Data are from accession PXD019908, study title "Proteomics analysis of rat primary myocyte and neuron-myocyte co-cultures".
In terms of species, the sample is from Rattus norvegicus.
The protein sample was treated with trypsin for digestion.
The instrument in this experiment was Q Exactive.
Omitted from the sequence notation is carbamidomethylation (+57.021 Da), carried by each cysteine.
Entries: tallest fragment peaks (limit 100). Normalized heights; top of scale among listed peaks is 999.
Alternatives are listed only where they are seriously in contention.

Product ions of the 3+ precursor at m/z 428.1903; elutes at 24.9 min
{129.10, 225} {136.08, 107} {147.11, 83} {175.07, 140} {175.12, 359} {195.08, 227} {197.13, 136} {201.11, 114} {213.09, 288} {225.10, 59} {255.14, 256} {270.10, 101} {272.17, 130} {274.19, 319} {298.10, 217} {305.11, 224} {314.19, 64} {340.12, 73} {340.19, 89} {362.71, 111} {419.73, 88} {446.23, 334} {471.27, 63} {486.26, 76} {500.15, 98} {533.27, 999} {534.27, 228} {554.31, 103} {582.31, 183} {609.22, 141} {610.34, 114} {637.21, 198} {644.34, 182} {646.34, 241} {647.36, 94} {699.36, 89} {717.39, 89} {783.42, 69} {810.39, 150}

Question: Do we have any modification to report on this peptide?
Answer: None.

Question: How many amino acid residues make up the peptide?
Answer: Number of residues: 11.

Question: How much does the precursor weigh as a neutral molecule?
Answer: Subtract 1.00728 from the m/z and multiply the result by 3: 1281.549 Da.

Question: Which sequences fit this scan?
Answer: DSHCHLSSSPR
ID confidence: near certain

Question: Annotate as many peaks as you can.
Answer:
* 175.12 = y(1)
* 272.17 = y(2)
* 446.23 = y(4)
* 533.27 = y(5)
* 646.34 = y(6)
* 783.42 = y(7)
* 340.12 = b(3)
* 500.15 = b(4)
* 637.21 = b(5)
* 255.14 = y(2)-17
* 175.07 = a(2)
* 609.22 = a(5)
* 225.10 = SH internal
* 298.10 = HC internal

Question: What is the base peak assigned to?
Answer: That peak, m/z 533.27, is y(5): the last 5 residues (SSSPR), charge 1+.

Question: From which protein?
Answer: Laminin subunit alpha-4 (Lama4, F1LTF8), residues 1448 to 1458.

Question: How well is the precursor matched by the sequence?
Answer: Calculated m/z: 428.1913; error: -2.3 ppm.